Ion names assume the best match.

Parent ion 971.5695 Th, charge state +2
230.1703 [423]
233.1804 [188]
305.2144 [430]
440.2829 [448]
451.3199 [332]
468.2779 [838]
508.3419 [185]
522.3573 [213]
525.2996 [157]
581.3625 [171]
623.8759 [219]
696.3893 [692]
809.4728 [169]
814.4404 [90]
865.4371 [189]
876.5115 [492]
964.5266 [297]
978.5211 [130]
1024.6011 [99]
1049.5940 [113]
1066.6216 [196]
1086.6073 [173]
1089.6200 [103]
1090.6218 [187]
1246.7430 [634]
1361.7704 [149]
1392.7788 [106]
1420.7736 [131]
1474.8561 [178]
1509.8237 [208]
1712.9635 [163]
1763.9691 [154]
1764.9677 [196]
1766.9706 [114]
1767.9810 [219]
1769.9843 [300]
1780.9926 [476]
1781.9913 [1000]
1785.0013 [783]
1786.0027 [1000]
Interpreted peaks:
- y1, 451.3199
- y2, 522.3573
- y5, 876.5115
- y8, 1246.7430
- y8 2+, 623.8759
- y9, 1361.7704
- y10, 1474.8561
- b1, 468.2779
- b2, 581.3625
- b3, 696.3893
- b4, 809.4728
- b6, 1066.6216
- b9, 1420.7736
- b6-NH3, 1049.5940
- b6-NH3 2+, 525.2996
- a1, 440.2829
- a9, 1392.7788
- whole tag, 305.2144
Top candidate: [+304.2071]-YIDITRPQEAK[+304.2071]
ID confidence: 0.99
Mods: a TMTpro tag on the N-terminus and a TMTpro tag on K11
Elemental formula: C75[13C]14H146N18[15N]4O25
Calculated monoisotopic mass: 1941.1181 Da
Error: +3.3 ppm
Share of listed intensity explained: 46%
Cleavages seen: 7 of 10
From protein: Reticulon-1 (Rtn1, Q64548)
Species: Rattus norvegicus
Residues whose order the peaks leave open: T5-R6, P7-E9

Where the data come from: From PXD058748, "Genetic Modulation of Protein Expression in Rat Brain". Taxon: Rattus norvegicus. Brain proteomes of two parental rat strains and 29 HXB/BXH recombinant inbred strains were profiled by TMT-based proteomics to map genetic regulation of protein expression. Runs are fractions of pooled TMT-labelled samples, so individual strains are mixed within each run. Recorded for this sample: material: whole brain. Proteins were digested with trypsin. How were the spectra acquired? On Orbitrap Fusion, using HCD.